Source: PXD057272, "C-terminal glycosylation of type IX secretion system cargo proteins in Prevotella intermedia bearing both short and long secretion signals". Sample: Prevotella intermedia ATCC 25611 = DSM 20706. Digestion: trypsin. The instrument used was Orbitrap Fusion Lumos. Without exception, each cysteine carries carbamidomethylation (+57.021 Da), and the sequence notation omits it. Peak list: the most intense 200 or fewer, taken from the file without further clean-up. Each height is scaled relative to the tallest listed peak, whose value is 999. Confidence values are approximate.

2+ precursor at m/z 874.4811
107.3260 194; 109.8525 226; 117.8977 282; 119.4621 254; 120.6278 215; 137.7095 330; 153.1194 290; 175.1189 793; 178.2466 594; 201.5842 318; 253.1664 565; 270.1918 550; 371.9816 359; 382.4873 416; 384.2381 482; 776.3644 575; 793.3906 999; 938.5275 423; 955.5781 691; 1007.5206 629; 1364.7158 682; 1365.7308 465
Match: LRNPFLTIP(+15.99)TSVM(+15.99)AR
Match probability: 35%
Alternatives: something unlisted (confidence 65%)
Precursor neutral mass: 1746.948 Da
Peaks accounted for: 175.1189 -> y1, 253.1664 -> b2-NH3, 270.1918 -> b2, 384.2381 -> b3, 776.3644 -> y7-NH3, 793.3906 -> y7, 938.5275 -> b8-NH3, 955.5781 -> b8, 1007.5206 -> y9, 1364.7158 -> y12, 1365.7308 -> y12 isotope